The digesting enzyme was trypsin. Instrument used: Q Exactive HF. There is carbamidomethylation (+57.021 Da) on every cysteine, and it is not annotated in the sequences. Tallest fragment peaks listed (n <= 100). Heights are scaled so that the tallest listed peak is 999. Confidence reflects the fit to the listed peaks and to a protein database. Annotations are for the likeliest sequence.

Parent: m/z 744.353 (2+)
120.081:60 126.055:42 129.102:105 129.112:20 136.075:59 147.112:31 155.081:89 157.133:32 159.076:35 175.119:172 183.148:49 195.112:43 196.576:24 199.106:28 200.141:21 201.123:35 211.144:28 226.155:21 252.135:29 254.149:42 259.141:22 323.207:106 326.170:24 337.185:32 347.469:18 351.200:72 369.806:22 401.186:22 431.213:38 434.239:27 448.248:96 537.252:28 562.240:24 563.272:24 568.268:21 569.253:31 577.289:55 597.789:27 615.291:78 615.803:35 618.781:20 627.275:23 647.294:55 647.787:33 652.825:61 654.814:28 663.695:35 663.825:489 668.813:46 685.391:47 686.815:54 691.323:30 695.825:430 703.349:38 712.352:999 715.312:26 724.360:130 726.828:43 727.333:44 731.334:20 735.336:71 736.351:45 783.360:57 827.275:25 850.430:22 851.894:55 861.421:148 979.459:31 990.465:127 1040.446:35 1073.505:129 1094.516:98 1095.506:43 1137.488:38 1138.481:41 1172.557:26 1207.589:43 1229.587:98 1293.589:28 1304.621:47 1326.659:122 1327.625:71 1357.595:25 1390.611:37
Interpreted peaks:
- y1 +R, 175.119
- y4 +TAT, 448.248
- y5 +E, 577.289
- y6 +F, 724.360
- y7 +H, 861.421
- y7++, 431.213
- y8 +E, 990.465
- y9 +M(+15.99), 1137.488
- y9++, 569.253
- y10++ +V, 618.781
- y11 +G, 1293.589
- y11++, 647.294
- y12++ +P, 695.825
- b2 +PP, 195.112
- b3 +G, 252.135
- b4 +V, 351.200
- b6 +M(+15.99)E, 627.275
- b9 +HFE, 1040.446
- y2-NH3, 259.141
- y9-CH4SO++, 537.252
- y11-CH4SO, 1229.587
- y12-CH4SO++, 663.825
- y12-H2O++, 686.815
- b5-CH4SO, 434.239
- b10-H2O++, 562.240
- a4, 323.207
- precursor-CH4SO++, 712.352
- precursor-H2O++, 735.336
- internal-PGV, 254.149
- internal-PGVM(+15.99), 401.186
- imm. F, 120.081
- imm. R, 129.112
- y9 isotope, 1138.481
Top candidate: PPGVM(+15.99)EHFETATR (prob. 99%)
Theoretical neutral mass: 1486.6875 Da
Explained intensity: 62%
Cleavages seen: 10 of 12
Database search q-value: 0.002
Precursor neutral mass: 1486.691 Da
Order not shown by the fragments: T10-T12